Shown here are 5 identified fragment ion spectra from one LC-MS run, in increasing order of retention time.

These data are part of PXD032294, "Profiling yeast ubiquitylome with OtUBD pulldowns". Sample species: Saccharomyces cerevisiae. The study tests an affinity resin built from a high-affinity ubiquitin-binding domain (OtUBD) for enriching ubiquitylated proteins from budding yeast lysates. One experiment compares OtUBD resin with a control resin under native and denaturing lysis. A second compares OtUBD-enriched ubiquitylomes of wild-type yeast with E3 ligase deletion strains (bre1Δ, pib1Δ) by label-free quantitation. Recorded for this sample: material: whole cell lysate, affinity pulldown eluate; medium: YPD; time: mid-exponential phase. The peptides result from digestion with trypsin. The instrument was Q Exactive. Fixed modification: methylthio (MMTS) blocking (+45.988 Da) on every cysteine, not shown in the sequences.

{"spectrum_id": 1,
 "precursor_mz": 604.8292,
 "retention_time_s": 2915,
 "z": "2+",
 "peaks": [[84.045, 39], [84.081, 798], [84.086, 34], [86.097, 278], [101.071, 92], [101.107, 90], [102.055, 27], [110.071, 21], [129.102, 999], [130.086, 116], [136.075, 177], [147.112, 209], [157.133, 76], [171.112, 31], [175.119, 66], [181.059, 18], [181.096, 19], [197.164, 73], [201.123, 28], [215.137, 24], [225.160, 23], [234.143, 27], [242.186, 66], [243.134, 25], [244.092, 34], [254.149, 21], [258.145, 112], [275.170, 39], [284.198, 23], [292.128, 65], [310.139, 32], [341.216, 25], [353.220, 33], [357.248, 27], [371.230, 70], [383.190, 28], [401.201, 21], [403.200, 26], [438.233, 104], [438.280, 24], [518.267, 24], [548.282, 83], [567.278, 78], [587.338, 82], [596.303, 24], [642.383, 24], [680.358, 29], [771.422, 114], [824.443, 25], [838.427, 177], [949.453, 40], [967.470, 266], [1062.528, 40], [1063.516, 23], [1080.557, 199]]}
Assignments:
147.112 → y1 +K
275.170 → y2 +Q
438.233 → y3 +Y
567.278 → y4 +E
680.358 → y5 +I
838.427 → y7 +GT
967.470 → y8 +E
1080.557 → y9 +L
242.186 → b2 +KL
371.230 → b3 +E
642.383 → b6 +GTI
771.422 → b7 +E
129.102 → y1-H2O
130.086 → y1-NH3
258.145 → y2-NH3
949.453 → y8-H2O
225.160 → b2-NH3
353.220 → b3-H2O
101.107 → a1
215.137 → TI internal
243.134 → LE internal
292.128 → YQ internal
401.201 → LEGT internal
84.045 → Imm-E-H2O
84.081 → Imm-K-NH3
86.097 → Imm-L/I
101.071 → Imm-Q
102.055 → Imm-E
136.075 → Imm-Y
Candidate: KLEGTIEYQK [99%]
PTMs: none | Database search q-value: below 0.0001 | Source protein: 26S proteasome subunit RPT4 (RPT4, P53549)

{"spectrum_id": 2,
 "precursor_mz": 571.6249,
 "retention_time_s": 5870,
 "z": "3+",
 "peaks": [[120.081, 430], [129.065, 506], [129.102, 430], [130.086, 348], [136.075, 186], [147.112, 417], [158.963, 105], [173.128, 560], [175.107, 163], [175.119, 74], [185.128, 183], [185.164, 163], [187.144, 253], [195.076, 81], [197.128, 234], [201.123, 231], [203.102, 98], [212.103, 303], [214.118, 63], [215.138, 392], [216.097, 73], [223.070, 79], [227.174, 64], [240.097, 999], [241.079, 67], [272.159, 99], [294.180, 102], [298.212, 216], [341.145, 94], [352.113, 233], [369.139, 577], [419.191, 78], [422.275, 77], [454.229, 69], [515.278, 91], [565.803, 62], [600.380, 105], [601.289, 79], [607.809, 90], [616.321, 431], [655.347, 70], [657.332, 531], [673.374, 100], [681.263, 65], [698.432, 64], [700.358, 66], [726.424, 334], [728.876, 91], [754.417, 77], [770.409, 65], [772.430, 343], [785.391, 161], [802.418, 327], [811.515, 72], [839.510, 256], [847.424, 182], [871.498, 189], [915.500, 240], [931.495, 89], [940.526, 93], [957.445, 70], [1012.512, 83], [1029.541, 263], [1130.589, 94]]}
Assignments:
147.112 → y1 +K
422.275 → y3 +FK
673.374 → y5 +NH
802.418 → y6 +E
915.500 → y7 +L
1029.541 → y8 +N
515.278 → y8²⁺
1130.589 → y9 +T
565.803 → y9²⁺
616.321 → y10²⁺ +T
240.097 → b2 +[Gln->pyro-Glu]-QQ
369.139 → b3 +E
129.102 → y1-H2O
130.086 → y1-NH3
785.391 → y6-NH3
1012.512 → y8-NH3
607.809 → y10-NH3²⁺
728.876 → y12-NH3²⁺
223.070 → b2-NH3
352.113 → b3-NH3
212.103 → a2
341.145 → a3
175.107 → TT-CO internal
187.144 → IT-CO internal
197.128 → IT-H2O internal
203.102 → TT internal
215.138 → IT internal
216.097 → TN internal
120.081 → Imm-F
Candidate: [Gln->pyro-Glu]-QQEITTNLENHFKK [99%]
PTMs: cyclisation to pyroglutamate on the N-terminus | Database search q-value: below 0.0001 | Source protein: Proteasome subunit alpha type-1 (SCL1, P21243)

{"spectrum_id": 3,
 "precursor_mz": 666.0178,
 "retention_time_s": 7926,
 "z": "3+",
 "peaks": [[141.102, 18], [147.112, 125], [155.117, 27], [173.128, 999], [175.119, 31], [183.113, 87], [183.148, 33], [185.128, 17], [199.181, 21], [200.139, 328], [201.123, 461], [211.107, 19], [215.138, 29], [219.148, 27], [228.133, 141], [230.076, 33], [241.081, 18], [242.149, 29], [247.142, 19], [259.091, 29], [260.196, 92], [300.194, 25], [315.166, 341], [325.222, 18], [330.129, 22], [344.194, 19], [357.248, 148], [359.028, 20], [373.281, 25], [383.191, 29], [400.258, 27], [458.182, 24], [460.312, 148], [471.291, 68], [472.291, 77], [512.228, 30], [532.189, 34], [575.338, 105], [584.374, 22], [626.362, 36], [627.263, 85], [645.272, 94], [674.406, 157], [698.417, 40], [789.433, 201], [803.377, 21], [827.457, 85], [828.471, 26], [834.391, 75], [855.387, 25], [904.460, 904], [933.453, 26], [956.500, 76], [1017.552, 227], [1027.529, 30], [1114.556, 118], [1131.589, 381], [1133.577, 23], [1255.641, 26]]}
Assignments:
147.112 → y1 +K
260.196 → y2 +L
357.248 → y3 +P
471.291 → y4 +N
584.374 → y5 +L
698.417 → y6 +N
827.457 → y7 +E
956.500 → y8 +E
1027.529 → y9 +A
325.222 → b3 +KPV
472.291 → b4 +F
626.362 → b6 +PG
228.133 → b4-NH3²⁺
Candidate: KPVFPGIDDAEENLNPLK [90%]
PTMs: none | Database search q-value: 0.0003 | Source protein: Chromatin structure-remodeling complex subunit RSC7 (NPL6, P32832)

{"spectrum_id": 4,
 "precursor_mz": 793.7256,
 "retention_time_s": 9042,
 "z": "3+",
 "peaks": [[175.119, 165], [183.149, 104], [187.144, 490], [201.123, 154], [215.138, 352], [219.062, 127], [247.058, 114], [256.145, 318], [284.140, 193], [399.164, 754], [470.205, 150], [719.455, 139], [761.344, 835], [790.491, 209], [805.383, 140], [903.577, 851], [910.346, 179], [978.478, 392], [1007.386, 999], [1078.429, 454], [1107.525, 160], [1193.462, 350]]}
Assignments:
761.344 → y6
910.346 → y7 +C
1007.386 → y8 +P
1078.429 → y9 +A
1193.462 → y10 +D
719.455 → b6
790.491 → b7 +A
903.577 → b8 +L
219.062 → PC-CO internal
247.058 → PC internal
256.145 → PW-CO internal
284.140 → PW internal
399.164 → PWD internal
470.205 → PWDA internal
Candidate: KIIQHVALPWDAPCPWDESK [90%]
PTMs: only the fixed ones | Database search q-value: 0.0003 | Source protein: Bifunctional purine biosynthetic protein ADE5,7 (ADE57, P07244)

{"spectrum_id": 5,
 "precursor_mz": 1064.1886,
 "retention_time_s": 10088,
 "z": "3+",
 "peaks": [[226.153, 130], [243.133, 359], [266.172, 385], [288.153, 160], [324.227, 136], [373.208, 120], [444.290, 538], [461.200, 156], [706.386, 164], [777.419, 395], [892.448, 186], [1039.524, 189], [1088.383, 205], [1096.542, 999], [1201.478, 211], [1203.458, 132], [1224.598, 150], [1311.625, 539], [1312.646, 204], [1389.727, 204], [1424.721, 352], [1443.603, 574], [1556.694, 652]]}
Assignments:
444.290 → y4
706.386 → y6 +FD
777.419 → y7 +A
892.448 → y8 +D
1039.524 → y9 +F
1096.542 → y10 +G
1224.598 → y11 +Q
1311.625 → y12 +S
1424.721 → y13 +L
243.133 → b2 +LE
1443.603 → b12
1556.694 → b13 +I
324.227 → IPI internal
Candidate: LEIPEFMHDESDIPILSQGFDAFDGLVR [90%]
PTMs: none | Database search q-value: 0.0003 | Source protein: Hsp90 co-chaperone HCH1 (HCH1, P53834)